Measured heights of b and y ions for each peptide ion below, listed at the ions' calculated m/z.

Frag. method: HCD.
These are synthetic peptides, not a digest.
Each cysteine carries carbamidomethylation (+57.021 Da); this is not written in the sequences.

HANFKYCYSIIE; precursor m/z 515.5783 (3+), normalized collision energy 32
148.060 ; intensité 100 y1
209.103 ; intensité 25 b2
261.145 ; intensité 22 y2
461.205 ; intensité 8 b7^2
470.215 ; intensité 16 b4
586.253 ; intensité 21 b9^2
598.310 ; intensité 12 b5
761.373 ; intensité 8 b6
921.404 ; intensité 7 b7

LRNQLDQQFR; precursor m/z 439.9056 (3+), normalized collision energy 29
175.119 ; intensité 25 y1
225.627 ; intensité 3 y3^2
256.651 ; intensité 15 b4^2
270.192 ; intensité 6 b2
289.656 ; intensité 2 y4^2
313.193 ; intensité 5 b5^2
322.187 ; intensité 24 y2
347.169 ; intensité 3 y5^2
370.706 ; intensité 7 b6^2
384.235 ; intensité 11 b3
434.735 ; intensité 3 b7^2
450.246 ; intensité 32 y3
512.294 ; intensité 100 b4
578.305 ; intensité 49 y4
602.813 ; intensité 7 y9^2
625.378 ; intensité 11 b5
693.331 ; intensité 60 y5
740.405 ; intensité 13 b6
806.416 ; intensité 3 y6

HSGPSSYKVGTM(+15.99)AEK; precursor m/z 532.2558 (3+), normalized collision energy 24
147.113 ; intensité 18 y1
225.098 ; intensité 36 b2
376.186 ; intensité 13 y7^2
422.701 ; intensité 4 b8^2
440.234 ; intensité 23 y8^2
472.235 ; intensité 62 b9^2
494.228 ; intensité 34 y4
500.746 ; intensité 4 b10^2
553.237 ; intensité 19 b6
595.276 ; intensité 4 y5
652.297 ; intensité 74 y6
657.324 ; intensité 4 y12^2
660.306 ; intensité 12 b13^2
685.835 ; intensité 62 y13^2
716.300 ; intensité 73 b7
724.827 ; intensité 32 b14^2
729.351 ; intensité 94 y14^2
751.365 ; intensité 100 y7
844.395 ; intensité 19 b8
879.460 ; intensité 6 y8

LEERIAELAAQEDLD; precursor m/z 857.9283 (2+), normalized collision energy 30
134.045 ; intensité 2 y1
243.134 ; intensité 7 b2
247.129 ; intensité 31 y2
362.156 ; intensité 4 y3
421.224 ; intensité 8 b7^2
477.766 ; intensité 18 b8^2
491.198 ; intensité 7 y4
513.285 ; intensité 31 b9^2
528.278 ; intensité 10 b4
548.803 ; intensité 13 b10^2
612.833 ; intensité 6 b11^2
619.257 ; intensité 12 y5
641.362 ; intensité 10 b5
677.354 ; intensité 10 b12^2
690.294 ; intensité 6 y6
712.399 ; intensité 31 b6
791.410 ; intensité 4 b14^2
841.441 ; intensité 55 b7
954.525 ; intensité 62 b8
1025.563 ; intensité 100 b9
1096.600 ; intensité 81 b10
1224.658 ; intensité 36 b11
1353.701 ; intensité 21 b12
1468.728 ; intensité 32 b13

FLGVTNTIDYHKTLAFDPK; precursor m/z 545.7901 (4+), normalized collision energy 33
147.113 ; intensité 8 y1
244.166 ; intensité 100 y2
261.160 ; intensité 12 b2
318.181 ; intensité 6 b3
359.193 ; intensité 2 y3
417.250 ; intensité 1 b4
506.261 ; intensité 2 y4
518.297 ; intensité 1 b5
528.795 ; intensité 2 y9^2
577.298 ; intensité 3 y5
610.327 ; intensité 3 y10^2
632.340 ; intensité 1 b6
667.841 ; intensité 9 y11^2
690.382 ; intensité 2 y6
724.383 ; intensité 5 y12^2
733.388 ; intensité 2 b7
774.906 ; intensité 4 y13^2
791.430 ; intensité 5 y7
831.928 ; intensité 3 y14^2
882.452 ; intensité 7 y15^2
919.525 ; intensité 4 y8
1334.674 ; intensité 1 y11